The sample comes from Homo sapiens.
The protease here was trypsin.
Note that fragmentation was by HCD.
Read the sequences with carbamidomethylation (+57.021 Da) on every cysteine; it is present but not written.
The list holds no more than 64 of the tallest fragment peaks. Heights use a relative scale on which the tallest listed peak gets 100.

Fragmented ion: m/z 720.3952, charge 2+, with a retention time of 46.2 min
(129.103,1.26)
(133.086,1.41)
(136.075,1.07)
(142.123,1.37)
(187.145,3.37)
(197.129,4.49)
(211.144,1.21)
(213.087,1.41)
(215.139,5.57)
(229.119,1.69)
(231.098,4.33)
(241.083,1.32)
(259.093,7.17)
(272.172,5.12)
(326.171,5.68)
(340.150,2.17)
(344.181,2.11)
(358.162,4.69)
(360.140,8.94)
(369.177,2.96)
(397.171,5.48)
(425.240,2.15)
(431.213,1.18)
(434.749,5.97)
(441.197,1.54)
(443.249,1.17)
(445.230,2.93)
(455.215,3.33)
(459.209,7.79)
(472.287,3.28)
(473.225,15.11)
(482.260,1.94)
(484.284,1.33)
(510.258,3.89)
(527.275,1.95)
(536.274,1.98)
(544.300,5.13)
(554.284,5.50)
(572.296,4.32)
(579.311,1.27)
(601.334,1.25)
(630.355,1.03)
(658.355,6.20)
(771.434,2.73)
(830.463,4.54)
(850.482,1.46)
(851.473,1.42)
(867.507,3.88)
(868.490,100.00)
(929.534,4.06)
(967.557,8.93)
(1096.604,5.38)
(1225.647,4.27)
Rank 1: LTEEVPLGQ(+0.98)SIPR (confidence 0.99)
Calculated monoisotopic mass: 1438.7668 Da
Precursor error: +6.3 ppm
From protein: E3 ubiquitin-protein ligase RNF31 (RNF31, Q96EP0)
Species: Homo sapiens
Neutral mass: 1438.776 Da
Stretches of unproven order: L1-T2, S10-I11, P12-R13
Peaks accounted for:
- 868.490: y8
- 473.225: b4
- 360.140: internal-TEE
- 967.557: y9
- 459.209: internal-TEEV
- 259.093: internal-EE
- 658.355: y6
- 434.749: y8(2+)
- 326.171: b3-H2O
- 215.139: b2
- 554.284: b5-H2O
- 1096.604: y10
- 544.300: a5
- 272.172: y2
- 358.162: internal-EEV
- 197.129: b2-H2O
- 231.098: internal-TE
- 572.296: b5
- 1225.647: y11
- 187.145: a2
- 455.215: b4-H2O
- 472.287: y4
- 445.230: a4
- 771.434: y7
- 340.150: internal-EEV-H2O
- 344.181: b3
- 229.119: internal-EV
- 850.482: y8-H2O
- 851.473: y8-NH3
- 213.087: internal-TE-H2O
- 484.284: y9(2+)
- 241.083: internal-EE-H2O
- 601.334: y5
- 211.144: internal-PL